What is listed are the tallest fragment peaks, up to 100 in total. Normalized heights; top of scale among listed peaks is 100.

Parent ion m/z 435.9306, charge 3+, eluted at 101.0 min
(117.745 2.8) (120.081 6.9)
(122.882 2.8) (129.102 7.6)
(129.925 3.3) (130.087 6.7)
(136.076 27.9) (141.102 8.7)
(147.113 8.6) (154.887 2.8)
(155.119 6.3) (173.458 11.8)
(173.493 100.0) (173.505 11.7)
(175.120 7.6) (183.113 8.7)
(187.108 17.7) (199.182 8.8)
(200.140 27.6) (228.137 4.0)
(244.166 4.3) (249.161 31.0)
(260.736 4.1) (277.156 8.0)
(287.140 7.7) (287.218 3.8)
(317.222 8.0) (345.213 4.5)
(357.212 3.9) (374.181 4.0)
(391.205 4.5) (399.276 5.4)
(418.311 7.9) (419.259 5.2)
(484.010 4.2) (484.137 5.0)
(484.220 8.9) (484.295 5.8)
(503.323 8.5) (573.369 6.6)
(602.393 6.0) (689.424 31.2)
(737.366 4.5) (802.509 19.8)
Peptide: NLYIISVK[Carboxymethyl]GIK, 75%
Fragment annotation:
y1-H2O	129.102
y1-NH3	130.087
immonium Y	136.076
y1	147.113
a2	200.140
b2	228.137
y3	317.222
y6²⁺	345.213
b3-NH3	374.181
b3	391.205
y4	503.323
y5	602.393
y6	689.424
y7	802.509

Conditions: Origin (species): Homo sapiens. Digestion: trypsin. Spectra from Orbitrap Fusion.